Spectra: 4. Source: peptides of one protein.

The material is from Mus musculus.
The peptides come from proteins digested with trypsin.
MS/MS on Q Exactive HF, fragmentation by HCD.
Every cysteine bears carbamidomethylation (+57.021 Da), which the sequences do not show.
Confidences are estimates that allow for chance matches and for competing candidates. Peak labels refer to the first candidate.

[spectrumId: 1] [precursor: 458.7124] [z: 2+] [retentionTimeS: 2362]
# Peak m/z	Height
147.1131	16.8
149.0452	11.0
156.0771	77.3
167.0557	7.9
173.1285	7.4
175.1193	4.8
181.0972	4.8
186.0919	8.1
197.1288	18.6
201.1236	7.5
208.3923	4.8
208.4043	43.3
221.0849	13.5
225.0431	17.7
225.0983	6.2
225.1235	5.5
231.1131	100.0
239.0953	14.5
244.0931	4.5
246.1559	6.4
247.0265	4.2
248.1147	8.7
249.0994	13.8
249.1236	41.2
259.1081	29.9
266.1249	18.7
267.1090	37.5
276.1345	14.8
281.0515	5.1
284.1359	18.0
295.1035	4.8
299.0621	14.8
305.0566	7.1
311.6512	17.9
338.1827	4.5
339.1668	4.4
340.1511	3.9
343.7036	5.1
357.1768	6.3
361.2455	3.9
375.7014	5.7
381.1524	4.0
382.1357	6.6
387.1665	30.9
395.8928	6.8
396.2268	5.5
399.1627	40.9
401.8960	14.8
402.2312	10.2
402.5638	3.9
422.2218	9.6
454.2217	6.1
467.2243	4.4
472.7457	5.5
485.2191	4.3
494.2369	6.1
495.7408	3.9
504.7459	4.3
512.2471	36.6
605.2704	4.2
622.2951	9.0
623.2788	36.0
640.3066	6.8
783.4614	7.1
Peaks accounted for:
156.0771 y1
284.1359 y2
399.1627 y3
512.2471 y4
640.3066 y5
266.1249 y2-H2O
267.1090 y2-NH3
381.1524 y3-H2O
382.1357 y3-NH3
494.2369 y4-H2O
248.1147 y4-NH3^2
622.2951 y5-H2O
623.2788 y5-NH3
311.6512 y5-H2O^2
259.1081 b2-H2O
387.1665 b3-H2O
249.1236 a2
244.0931 DQ internal
276.1345 FQ internal
357.1768 QLD internal
Putative IDs:
#1 EFQLDQH - 0.99

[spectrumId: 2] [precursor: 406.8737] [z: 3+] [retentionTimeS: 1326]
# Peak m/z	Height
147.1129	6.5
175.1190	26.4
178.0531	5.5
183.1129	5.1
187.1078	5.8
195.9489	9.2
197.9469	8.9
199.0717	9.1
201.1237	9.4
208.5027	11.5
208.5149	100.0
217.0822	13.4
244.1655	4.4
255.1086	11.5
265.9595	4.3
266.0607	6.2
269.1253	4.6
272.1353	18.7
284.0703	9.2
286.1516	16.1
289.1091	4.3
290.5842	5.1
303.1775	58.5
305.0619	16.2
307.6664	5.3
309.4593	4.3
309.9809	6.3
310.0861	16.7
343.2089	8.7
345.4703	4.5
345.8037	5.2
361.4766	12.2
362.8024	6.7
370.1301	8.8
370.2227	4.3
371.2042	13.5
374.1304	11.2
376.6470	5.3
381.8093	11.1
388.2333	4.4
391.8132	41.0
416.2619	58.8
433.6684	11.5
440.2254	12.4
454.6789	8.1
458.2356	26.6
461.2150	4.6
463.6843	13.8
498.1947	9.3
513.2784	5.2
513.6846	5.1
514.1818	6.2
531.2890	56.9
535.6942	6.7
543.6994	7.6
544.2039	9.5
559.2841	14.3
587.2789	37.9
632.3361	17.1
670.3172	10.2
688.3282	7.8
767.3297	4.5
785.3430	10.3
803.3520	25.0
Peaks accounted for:
175.1190 y1
303.1775 y2
416.2619 y3
531.2890 y4
632.3361 y5
272.1353 b2
371.2042 b3
458.2356 b4
587.2789 b5
688.3282 b6
803.3520 b7
286.1516 y2-NH3
513.2784 y4-H2O
307.6664 y5-H2O^2
255.1086 b2-NH3
440.2254 b4-H2O
670.3172 b6-H2O
785.3430 b7-H2O
343.2089 a3
559.2841 a5
187.1078 VS internal
199.0717 SE-H2O internal
217.0822 SE internal
Putative IDs:
#1 DRVSETDIQR - 0.99

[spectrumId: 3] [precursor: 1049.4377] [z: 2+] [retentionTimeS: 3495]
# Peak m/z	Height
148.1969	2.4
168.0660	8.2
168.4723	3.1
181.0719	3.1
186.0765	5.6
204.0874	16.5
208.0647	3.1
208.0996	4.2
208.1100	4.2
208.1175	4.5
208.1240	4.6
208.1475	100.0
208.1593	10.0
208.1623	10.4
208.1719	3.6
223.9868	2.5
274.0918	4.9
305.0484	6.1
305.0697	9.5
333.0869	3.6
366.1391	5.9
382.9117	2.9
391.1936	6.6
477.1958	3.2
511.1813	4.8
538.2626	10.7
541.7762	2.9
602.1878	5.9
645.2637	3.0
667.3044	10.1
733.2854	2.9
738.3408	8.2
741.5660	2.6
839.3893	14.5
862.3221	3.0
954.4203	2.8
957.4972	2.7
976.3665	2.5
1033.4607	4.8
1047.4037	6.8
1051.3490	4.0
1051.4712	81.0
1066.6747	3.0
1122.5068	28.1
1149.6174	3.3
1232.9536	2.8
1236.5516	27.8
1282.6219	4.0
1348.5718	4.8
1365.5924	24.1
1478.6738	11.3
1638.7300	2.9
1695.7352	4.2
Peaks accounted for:
391.1936 y3
538.2626 y4
667.3044 y5
738.3408 y6
839.3893 y7
954.4203 y8
1051.4712 y9
1122.5068 y10
1236.5516 y11
1365.5924 y12
1478.6738 y13
1695.7352 y15
733.2854 b7
862.3221 b8
976.3665 b9
1047.4037 b10
1033.4607 y9-H2O
1348.5718 y12-NH3
602.1878 b6-H2O
333.0869 DGC internal
Putative IDs:
#1 TADDGCLENAPDTAEFSRE - 0.99

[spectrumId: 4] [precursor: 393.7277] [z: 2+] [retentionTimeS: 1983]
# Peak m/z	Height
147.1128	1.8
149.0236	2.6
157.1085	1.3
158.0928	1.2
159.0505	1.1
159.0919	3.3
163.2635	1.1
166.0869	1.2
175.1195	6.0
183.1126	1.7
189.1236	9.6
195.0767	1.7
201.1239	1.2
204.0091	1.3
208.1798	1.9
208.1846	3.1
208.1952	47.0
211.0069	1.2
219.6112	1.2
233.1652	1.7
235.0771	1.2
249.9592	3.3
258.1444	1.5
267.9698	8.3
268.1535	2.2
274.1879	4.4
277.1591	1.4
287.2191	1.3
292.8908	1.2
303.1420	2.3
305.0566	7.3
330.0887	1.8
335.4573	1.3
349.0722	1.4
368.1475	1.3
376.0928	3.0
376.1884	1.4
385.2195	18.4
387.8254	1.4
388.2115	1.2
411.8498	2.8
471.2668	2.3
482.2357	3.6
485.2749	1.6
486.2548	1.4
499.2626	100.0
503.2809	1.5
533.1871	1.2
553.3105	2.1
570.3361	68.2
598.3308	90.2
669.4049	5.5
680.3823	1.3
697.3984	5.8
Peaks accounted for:
189.1236 y2
385.2195 b3
499.2626 b4
598.3308 b5
697.3984 b6
482.2357 b4-NH3
471.2668 a4
570.3361 a5
669.4049 a6
Putative IDs:
#1 RLDNVVA - 0.90

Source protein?
Neuroendocrine protein 7B2 (Scg5, P12961).

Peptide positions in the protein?
DRVSETDIQR (33-42), TADDGCLENAPDTAEFSRE (125-143), EFQLDQH (143-149), RLDNVVA (191-197).

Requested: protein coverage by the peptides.
The peptides cover 42 of the 212 residues, i.e. 20%.